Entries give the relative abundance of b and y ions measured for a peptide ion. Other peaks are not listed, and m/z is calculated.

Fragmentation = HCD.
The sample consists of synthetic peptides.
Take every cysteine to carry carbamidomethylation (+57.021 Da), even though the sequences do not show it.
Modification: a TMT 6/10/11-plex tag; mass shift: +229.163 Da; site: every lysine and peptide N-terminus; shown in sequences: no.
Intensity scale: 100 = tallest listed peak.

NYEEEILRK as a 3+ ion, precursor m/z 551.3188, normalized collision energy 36
266.692	5.8% y(2)^2+
323.234	7.7% y(3)^2+
344.213	32.7% b(1)
376.276	73.1% y(1)
379.776	82.7% y(4)^2+
444.297	65.4% y(5)^2+
507.276	28.9% b(2)
508.819	44.2% y(6)^2+
532.377	1.9% y(2)
573.340	9.6% y(7)^2+
636.319	57.7% b(3)
638.840	13.5% b(8)^2+
645.461	3.8% y(3)
654.872	26.9% y(8)^2+
758.545	1.9% y(4)
765.362	67.3% b(4)
887.588	1.9% y(5)
894.404	100.0% b(5)
1007.488	23.1% b(6)
1016.630	3.8% y(6)
1120.572	7.7% b(7)
1145.673	3.8% y(7)
1308.736	1.9% y(8)

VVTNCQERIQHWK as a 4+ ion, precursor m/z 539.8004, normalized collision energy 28
350.211	28.6% y(3)^2+
376.276	85.7% y(1)
428.307	14.3% b(2)
532.282	57.1% b(11)^3+
562.355	85.7% y(2)
594.309	14.3% b(12)^3+
613.354	28.6% y(7)^2+
643.398	14.3% b(4)
665.361	14.3% b(9)^2+
677.383	14.3% y(8)^2+
729.390	100.0% b(10)^2+
797.920	42.8% b(11)^2+

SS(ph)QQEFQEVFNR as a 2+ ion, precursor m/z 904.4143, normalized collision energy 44
175.119	100.0% y(1)
289.162	20.0% y(2)
317.202	63.0% b(1)
436.230	25.0% y(3)
484.201	4.0% b(2)
535.299	45.0% y(4)
664.341	14.0% y(5)
740.318	6.0% b(4)
792.400	9.0% y(6)
869.360	15.0% b(5)
939.468	20.0% y(7)
1016.429	4.0% b(6)
1068.511	7.0% y(8)
1196.569	3.0% y(9)
1324.628	4.0% y(10)